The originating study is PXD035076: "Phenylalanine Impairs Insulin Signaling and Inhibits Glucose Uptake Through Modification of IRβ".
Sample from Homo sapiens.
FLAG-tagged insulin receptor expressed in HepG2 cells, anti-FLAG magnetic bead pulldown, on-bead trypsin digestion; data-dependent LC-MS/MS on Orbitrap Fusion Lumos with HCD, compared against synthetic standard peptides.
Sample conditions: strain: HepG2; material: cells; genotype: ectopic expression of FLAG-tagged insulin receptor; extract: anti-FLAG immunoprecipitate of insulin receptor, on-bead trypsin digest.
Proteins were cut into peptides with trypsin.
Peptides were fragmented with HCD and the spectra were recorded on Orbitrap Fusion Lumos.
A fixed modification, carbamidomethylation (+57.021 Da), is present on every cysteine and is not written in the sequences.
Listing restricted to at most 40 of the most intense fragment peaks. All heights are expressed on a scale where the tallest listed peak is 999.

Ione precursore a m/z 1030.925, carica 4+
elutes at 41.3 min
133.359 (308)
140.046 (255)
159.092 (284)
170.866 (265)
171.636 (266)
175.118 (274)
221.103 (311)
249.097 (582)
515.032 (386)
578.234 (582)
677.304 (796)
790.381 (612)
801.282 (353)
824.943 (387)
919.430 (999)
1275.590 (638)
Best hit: QHMENEMAHYACDCWDAESKTSYGWIEIVGCADR as its M+1 isotope
How sure: about even
Could also be: n/a
Peak assignments:
m/z 159.092: immonium W
m/z 175.118: y1
m/z 249.097: b2-NH3
m/z 578.234: y5
m/z 677.304: y6
m/z 790.381: y7
m/z 919.430: y8
m/z 1275.590: y11